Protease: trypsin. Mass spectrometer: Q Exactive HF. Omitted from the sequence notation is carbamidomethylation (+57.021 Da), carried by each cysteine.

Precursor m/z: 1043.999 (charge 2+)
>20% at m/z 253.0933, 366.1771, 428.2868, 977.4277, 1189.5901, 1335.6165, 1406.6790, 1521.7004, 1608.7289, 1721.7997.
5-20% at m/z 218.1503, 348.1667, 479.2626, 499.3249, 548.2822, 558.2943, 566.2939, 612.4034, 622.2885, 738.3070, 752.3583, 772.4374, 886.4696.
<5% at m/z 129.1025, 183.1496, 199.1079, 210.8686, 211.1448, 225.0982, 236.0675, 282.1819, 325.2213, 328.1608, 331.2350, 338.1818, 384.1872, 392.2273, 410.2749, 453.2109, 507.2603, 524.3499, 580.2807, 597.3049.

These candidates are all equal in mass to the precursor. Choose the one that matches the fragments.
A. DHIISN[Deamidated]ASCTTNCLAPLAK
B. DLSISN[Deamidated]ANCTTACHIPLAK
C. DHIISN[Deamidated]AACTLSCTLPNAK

A: DHIISN[Deamidated]ASCTTNCLAPLAK.

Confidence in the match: 0.99
Interpreted peaks:
129.1025  y1-H2O
183.1496  internal-PL-CO
211.1448  internal-PL
218.1503  y2
225.0982  a2
253.0933  b2
282.1819  internal-LAP
331.2350  y3
338.1818  a3
348.1667  b3-H2O
366.1771  b3
410.2749  y4-H2O
428.2868  y4
479.2626  b4
499.3249  y5
548.2822  b5-H2O
566.2939  b5
612.4034  y6
738.3070  b13^2+
752.3583  b7
772.4374  y7
886.4696  y8
1406.6790  y13
1521.7004  y14
1608.7289  y15
1721.7997  y16